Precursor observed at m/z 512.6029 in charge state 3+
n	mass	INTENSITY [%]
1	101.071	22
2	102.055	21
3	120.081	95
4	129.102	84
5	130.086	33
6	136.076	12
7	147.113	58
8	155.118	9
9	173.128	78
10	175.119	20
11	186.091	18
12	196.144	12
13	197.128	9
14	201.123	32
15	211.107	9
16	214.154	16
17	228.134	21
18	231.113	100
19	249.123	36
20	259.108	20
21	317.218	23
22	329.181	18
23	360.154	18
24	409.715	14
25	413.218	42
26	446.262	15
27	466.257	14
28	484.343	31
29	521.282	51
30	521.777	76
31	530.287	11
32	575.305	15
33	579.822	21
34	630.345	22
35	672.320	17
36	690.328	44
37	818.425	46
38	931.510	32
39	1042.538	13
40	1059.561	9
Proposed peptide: EFTVQIKDEEGLK
P(correct): 0.99
Not ruled out: none
Modifications: none | Formula: C68H110N16O24 | Precursor error: -0.7 ppm | Source protein: Chromodomain-helicase-DNA-binding protein 8 (CHD8, Q9HCK8) | Protein's organism: Homo sapiens | Precursor neutral mass: 1534.787 Da | Stretches of unproven order: E1-F2, G11-L12
Identified fragments:
- imm. Q, 101.071
- a1, 102.055
- imm. F, 120.081
- y1-H2O, 129.102
- y1-NH3, 130.086
- y1, 147.113
- internal TV-CO, 173.128
- internal TV, 201.123
- internal VQ, 228.134
- a2, 249.123
- b2-H2O, 259.108
- y3, 317.218
- internal TVQ, 329.181
- b3-H2O, 360.154
- y7(2+), 409.715
- y4, 446.262
- y8(2+), 466.257
- y9-H2O(2+), 521.282
- y9-NH3(2+), 521.777
- y9(2+), 530.287
- y5, 575.305
- y10(2+), 579.822
- y11(2+), 630.345
- y6-H2O, 672.320
- y6, 690.328
- y7, 818.425
- y8, 931.510
- y9-NH3, 1042.538
- y9, 1059.561

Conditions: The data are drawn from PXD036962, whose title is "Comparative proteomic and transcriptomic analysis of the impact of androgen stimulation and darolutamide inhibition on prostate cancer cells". The sample analysed here came from Homo sapiens. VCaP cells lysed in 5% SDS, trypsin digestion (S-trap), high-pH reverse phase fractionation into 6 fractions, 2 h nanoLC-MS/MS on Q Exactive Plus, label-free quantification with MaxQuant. Conditions of this sample: strain: VCaP; material: prostate cancer cell line. Proteolysis: trypsin. Fragmentation by HCD; spectra measured on Q Exactive Plus.